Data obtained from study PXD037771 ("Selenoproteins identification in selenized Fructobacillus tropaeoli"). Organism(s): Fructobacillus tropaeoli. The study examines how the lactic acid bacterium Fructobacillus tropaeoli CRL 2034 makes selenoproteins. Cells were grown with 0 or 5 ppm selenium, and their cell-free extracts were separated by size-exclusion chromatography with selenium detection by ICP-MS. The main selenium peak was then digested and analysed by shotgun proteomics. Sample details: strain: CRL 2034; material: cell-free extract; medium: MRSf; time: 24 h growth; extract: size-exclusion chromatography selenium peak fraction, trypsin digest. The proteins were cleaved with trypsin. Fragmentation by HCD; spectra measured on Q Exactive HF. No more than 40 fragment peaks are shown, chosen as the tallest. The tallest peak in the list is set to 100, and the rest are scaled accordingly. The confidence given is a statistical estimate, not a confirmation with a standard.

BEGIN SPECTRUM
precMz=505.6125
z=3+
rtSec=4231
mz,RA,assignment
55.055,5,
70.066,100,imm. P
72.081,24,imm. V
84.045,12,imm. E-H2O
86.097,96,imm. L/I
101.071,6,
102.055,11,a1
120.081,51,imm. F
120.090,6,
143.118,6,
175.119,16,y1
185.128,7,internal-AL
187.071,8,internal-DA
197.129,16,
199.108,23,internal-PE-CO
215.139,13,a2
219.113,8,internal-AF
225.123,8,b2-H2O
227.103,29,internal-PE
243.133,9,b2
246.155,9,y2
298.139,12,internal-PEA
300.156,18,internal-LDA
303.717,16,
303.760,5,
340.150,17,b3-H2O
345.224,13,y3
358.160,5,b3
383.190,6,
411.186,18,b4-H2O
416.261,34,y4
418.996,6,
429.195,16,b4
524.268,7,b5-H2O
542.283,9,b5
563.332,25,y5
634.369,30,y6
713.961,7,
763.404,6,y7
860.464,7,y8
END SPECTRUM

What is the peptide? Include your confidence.
1. ELDALLPEAFAVAR: 99%

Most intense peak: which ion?
m/z 70.066 is imm. P: the immonium ion of proline.

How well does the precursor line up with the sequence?
The computed m/z is 505.6120; the error is therefore +1.1 ppm.

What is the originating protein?
Protein translocase subunit SecA (secA, A0ABM9MYS3), residues 86 to 99.

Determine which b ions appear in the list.
b2, b3, b4 and b5.